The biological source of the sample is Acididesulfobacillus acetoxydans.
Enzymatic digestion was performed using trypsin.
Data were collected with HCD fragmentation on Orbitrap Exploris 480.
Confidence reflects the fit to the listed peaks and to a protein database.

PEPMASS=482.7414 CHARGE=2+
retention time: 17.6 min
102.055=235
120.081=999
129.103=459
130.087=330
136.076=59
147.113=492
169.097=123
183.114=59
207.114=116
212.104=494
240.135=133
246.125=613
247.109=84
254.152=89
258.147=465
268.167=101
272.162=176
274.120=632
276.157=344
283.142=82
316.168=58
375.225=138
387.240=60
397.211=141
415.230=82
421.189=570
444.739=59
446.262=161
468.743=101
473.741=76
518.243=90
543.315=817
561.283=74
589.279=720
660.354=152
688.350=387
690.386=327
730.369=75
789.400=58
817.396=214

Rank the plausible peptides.
[Gln->pyro-Glu]-QYFPAVEK
Estimated confidence: 90%

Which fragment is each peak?
147.113	y1+
276.157	y2+
375.225	y3+
446.262	y4+
543.315	y5+
272.162	y5++
690.386	y6+
129.103	y1-H2O+
130.087	y1-NH3+
258.147	y2-H2O+
247.109	a2+
473.741	precursor-H2O++
169.097	internal PA
268.167	internal PAV
316.168	internal FPA
397.211	internal PAVE
102.055	immonium E
120.081	immonium F
136.076	immonium Y